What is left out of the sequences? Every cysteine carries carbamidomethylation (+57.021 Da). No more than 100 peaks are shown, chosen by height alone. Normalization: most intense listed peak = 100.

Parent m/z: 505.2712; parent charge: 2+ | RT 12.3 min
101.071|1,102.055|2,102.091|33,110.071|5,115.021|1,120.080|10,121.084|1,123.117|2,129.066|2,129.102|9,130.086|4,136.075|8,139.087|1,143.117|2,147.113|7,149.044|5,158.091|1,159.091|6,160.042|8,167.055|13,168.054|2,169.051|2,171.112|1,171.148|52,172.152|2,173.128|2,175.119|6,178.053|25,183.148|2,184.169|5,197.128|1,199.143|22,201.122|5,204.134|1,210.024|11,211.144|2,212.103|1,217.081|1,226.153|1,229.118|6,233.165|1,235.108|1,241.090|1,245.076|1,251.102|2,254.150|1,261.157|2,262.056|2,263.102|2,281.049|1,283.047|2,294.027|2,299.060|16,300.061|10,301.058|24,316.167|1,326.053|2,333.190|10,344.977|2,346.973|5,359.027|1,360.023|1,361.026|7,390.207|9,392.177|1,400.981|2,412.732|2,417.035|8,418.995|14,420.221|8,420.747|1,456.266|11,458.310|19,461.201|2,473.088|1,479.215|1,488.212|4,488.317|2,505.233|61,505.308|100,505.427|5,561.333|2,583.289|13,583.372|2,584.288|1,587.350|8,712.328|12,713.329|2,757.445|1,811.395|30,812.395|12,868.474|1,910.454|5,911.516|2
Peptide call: VVVQ[Deamidated]YSWK
Conf.: 99%
Mods: deamidation on Q4; Share of listed intensity explained: 29%; Backbone bonds with an ion: 7 of 7; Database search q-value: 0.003; From protein: Transmembrane protein (DDB_G0288635, Q54IN0); Organism: Dictyostelium discoideum; Order not fixed by the main ion series: none
Fragment matches:
- y1-H2O+, 129.102
- y1-NH3+, 130.086
- imm(Y), 136.075
- y1+, 147.113
- imm(W), 159.091
- a2+, 171.148
- a2+ isotope, 172.152
- b2+, 199.143
- y2-NH3+, 316.167
- y2+, 333.190
- y3+, 420.221
- int. VQ[Deamidated]YS, 479.215
- y4+, 583.289
- y4+ isotope, 584.288
- y5+, 712.328
- y5+ isotope, 713.329
- y6+, 811.395
- y6+ isotope, 812.395
- y7+, 910.454

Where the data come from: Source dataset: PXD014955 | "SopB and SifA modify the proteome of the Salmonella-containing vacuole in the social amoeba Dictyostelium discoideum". The study's record names Dictyostelium discoideum and Salmonella enterica subsp. enterica serovar Typhimurium str. 14028S. Conditions of this sample: fraction: gel slice 1. For digestion, trypsin was used. Setup: Q Exactive, HCD.